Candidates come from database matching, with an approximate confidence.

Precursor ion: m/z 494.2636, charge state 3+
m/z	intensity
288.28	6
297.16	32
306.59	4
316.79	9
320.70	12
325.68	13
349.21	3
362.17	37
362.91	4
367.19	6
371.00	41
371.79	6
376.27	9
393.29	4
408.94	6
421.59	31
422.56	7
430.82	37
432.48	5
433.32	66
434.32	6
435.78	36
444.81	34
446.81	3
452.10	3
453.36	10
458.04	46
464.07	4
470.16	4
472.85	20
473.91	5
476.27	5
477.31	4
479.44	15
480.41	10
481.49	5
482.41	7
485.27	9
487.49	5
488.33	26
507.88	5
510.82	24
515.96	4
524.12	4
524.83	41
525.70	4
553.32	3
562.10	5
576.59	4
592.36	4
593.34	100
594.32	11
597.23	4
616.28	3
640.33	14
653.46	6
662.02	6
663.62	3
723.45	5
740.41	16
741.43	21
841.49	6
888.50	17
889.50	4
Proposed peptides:
  [TMT6plex]-HLC[Carbamidomethyl]TFC[Carbamidomethyl]GK[TMT6plex] | confident, 99%
Modified residues: a TMT 6/10/11-plex tag on the N-terminus, carbamidomethylation on C3, carbamidomethylation on C6 and a TMT 6/10/11-plex tag on K8; Molecular formula: C59[13C]8H107N15[15N]2O16S2; Calculated monoisotopic mass: 1479.7732 Da; Error: -2.9 ppm; Share of listed intensity explained: 58%; Cleavages seen: 6 of 7; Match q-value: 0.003; Protein: Transcription factor Ovo-like 2 (OVOL2, Q9BRP0); Order not fixed by the main ion series: L2-C3
What each peak is:
297.16	y3^2+
320.70	b3^2+
367.19	b1
371.00	y4^2+
376.27	y1
421.59	y5^2+
433.32	y2
434.32	y2 isotope
435.78	b5-18^2+
444.81	b5^2+
488.33	prec-18^3+
524.83	b6^2+
553.32	b7^2+
593.34	y3
594.32	y3 isotope
640.33	b3
740.41	y4
741.43	b4
841.49	y5
888.50	b5
889.50	b5 isotope

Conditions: Source species: Homo sapiens. Sample details: fraction: 17. Protease used: trypsin. Acquisition details: instrument Orbitrap Fusion Lumos, fragmentation CID. Fragment m/z values are accurate only to about 0.5.